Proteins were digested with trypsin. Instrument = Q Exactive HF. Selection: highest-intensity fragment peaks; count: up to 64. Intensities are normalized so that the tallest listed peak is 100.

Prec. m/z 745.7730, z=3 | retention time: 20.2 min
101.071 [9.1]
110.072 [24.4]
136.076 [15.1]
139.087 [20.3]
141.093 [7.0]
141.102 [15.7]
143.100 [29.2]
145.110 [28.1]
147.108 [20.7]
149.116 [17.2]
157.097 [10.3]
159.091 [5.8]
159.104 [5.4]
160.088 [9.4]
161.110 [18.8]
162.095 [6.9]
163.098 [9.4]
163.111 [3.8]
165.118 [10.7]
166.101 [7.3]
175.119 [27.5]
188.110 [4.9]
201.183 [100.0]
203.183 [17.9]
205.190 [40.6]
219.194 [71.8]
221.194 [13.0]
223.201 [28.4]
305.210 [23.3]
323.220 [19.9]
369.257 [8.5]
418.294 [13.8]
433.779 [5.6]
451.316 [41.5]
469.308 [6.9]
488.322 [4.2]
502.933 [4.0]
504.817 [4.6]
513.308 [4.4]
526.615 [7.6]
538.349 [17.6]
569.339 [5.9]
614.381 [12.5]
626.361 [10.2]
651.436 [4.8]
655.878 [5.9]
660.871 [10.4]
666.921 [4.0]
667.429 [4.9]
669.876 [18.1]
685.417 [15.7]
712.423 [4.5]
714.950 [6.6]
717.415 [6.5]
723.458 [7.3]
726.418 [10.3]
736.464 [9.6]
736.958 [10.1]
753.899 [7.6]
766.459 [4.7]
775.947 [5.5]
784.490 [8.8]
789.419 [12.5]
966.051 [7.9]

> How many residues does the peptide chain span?
Residues: 12.

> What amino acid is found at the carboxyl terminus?
K, that is, lysine.

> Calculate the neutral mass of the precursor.
A neutral mass of 2234.297 Da follows from (m/z − 1.00728) × 3.

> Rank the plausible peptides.
  [iTRAQ8plex]-K[iTRAQ8plex]EAAENSLVAYK[iTRAQ8plex] [99%]

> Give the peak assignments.
451.316 -> y1, 614.381 -> y2, 685.417 -> y3, 784.490 -> y4, 369.257 -> b1++, 433.779 -> b2++, 504.817 -> b4++, 569.339 -> b5++, 626.361 -> b6++, 669.876 -> b7++, 726.418 -> b8++, 775.947 -> b9++, 660.871 -> b7-H2O++, 717.415 -> b8-H2O++, 136.076 -> imm(Y), 305.210 -> tag ion